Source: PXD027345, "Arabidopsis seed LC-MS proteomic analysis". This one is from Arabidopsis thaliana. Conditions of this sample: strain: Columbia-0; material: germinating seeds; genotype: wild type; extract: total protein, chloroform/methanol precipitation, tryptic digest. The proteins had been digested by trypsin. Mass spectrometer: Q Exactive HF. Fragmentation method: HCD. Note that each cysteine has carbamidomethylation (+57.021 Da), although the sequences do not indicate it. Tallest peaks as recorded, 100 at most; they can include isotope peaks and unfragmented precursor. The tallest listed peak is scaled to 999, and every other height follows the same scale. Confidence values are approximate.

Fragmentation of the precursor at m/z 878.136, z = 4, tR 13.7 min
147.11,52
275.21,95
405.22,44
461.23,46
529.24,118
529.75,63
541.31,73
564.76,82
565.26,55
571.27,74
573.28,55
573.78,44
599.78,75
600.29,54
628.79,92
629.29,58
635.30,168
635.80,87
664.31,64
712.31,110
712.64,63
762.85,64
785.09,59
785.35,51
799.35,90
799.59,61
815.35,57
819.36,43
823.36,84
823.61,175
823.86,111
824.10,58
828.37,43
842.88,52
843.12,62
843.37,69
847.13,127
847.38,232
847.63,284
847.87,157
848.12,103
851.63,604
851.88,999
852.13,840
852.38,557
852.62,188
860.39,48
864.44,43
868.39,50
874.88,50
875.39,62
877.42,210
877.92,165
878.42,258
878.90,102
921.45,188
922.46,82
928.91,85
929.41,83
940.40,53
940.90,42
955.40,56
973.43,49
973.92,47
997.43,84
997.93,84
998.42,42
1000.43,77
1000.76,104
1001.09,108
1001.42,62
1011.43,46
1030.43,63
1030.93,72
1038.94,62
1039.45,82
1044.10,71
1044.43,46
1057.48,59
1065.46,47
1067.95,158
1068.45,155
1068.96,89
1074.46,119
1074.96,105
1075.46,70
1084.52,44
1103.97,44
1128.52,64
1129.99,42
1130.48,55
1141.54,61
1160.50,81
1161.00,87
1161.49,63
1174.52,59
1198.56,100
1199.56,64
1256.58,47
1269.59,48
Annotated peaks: none
Rank 1: unknown
Precursor neutral mass: 3508.515 Da